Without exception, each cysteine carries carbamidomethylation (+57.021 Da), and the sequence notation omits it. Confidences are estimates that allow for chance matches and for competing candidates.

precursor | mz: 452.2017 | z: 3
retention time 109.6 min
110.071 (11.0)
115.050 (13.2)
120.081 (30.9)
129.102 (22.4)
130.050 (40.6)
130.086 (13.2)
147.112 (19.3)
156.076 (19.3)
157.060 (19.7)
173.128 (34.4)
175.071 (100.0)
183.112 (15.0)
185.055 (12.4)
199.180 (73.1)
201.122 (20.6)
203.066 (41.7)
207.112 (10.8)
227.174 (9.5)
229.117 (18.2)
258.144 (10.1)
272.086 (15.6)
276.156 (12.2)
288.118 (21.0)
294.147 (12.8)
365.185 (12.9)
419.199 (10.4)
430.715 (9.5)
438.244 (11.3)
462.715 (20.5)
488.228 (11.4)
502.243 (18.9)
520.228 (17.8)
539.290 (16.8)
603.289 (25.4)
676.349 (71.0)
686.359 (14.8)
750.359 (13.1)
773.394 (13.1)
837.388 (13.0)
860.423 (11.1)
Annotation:
147.112 → y1+
294.147 → y2+
365.185 → y3+
502.243 → y4+
603.289 → y5+
750.359 → y6+
837.388 → y7+
419.199 → y7++
462.715 → y8++
520.228 → y9++
203.066 → b2+
129.102 → y1-H2O+
130.086 → y1-NH3+
438.244 → y4-CH4SO+
539.290 → y5-CH4SO+
686.359 → y6-CH4SO+
773.394 → y7-CH4SO+
860.423 → y8-CH4SO+
430.715 → y8-CH4SO++
488.228 → y9-CH4SO++
185.055 → b2-H2O+
175.071 → a2+
173.128 → internal SL-CO
183.112 → internal SL-H2O
201.122 → internal SL
229.117 → internal LD
110.071 → Imm-H
120.081 → Imm-F
Proposed peptides: {"DSLDSSFTHAM(+15.99)K": "firm, 99%"}
PTMs: oxidation on M11
Molecular formula: C56H87N15O22S
Calculated mass: 1353.5871 Da
Error: -2.8 ppm
Share of listed intensity explained: 64%
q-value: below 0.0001
Protein: KH domain-containing, RNA-binding, signal transduction-associated protein 1 (khdrbs1a, Q6NW56)
Taxon: Danio rerio
Precursor neutral mass: 1353.583 Da
Order not fixed by the main ion series: D1-S2

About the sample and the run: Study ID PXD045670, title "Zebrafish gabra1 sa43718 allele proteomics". The biological source of the sample is Danio rerio. Experimental condition: material: whole brain homogenate. Proteins were cut into peptides with trypsin. Instrument used: Q Exactive.